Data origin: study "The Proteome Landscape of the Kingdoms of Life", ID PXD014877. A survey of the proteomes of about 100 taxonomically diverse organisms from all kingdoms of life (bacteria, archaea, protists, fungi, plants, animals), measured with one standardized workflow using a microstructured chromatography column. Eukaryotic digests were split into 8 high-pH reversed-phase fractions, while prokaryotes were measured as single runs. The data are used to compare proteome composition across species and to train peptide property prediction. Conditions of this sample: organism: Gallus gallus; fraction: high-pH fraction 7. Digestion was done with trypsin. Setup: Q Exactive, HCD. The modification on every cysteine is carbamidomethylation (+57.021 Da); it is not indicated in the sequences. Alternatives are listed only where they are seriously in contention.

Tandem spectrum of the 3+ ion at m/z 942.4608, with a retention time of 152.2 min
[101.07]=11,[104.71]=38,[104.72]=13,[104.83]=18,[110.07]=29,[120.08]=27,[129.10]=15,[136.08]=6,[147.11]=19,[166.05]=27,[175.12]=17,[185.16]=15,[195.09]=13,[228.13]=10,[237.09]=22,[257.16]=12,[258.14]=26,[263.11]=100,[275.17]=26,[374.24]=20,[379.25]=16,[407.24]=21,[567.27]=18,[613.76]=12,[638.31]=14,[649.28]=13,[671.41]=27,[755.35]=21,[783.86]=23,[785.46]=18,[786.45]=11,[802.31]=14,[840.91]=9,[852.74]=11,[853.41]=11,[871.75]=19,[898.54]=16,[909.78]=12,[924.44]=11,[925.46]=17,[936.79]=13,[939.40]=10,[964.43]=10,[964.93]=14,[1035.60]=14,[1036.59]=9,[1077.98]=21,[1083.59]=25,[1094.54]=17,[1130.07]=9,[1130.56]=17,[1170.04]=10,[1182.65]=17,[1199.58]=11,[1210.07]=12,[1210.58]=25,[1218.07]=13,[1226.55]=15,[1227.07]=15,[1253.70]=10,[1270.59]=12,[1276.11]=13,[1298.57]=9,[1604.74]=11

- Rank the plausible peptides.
  #1 VIGHCAGEDATDAFQAFHINPSLVQK - 99%

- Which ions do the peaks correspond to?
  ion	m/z
imm(H)	110.07
imm(F)	120.08
y6	671.41
y2	275.17
y2-NH3	258.14
y22++ iso1	1210.58
b4	407.24
b20++	1077.98
y3	374.24
y1	147.11
y24+++	871.75
y7	785.46
b5	567.27
y10	1182.65
y20++	1094.54
y8	898.54
a4	379.25
a2	185.16
y1-H2O	129.10
b23++	1226.55
b18++ iso1	964.93
y9	1035.60
b6	638.31
prec-NH3+++	936.79
int. GH	195.09
b24++	1276.11
b13++	649.28
b23-NH3++	1218.07
y2-H2O	257.16
b12++	613.76
y22++	1210.07
y23+++	852.74
imm(Q)	101.07
b22++	1170.04
b18++	964.43
y11	1253.70
int. IN	228.13
b9	939.40
y21++	1130.07